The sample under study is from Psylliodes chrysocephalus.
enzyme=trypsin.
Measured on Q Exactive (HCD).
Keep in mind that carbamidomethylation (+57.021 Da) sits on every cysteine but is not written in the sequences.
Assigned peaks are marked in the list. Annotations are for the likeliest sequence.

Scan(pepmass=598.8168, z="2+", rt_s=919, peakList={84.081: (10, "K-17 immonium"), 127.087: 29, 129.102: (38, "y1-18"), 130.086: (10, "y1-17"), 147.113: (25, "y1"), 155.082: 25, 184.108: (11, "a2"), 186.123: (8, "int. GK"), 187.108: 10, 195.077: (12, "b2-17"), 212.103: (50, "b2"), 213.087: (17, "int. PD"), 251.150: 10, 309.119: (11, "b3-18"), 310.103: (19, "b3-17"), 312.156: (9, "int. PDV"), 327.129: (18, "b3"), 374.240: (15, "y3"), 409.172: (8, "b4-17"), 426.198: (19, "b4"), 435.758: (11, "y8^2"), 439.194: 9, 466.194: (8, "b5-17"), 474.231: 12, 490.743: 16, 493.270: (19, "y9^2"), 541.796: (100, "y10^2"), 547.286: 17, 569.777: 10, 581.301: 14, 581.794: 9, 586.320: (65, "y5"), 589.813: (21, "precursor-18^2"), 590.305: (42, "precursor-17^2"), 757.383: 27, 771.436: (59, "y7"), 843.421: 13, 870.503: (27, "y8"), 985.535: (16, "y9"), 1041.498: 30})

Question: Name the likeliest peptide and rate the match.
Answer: NPDVGKPDNLK, 99%

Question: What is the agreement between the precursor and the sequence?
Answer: -0.5 ppm, based on a calculated m/z of 598.8171.

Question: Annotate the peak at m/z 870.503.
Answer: What appears at m/z 870.503 is y8, namely the last 8 residues (VGKPDNLK), charge 1+.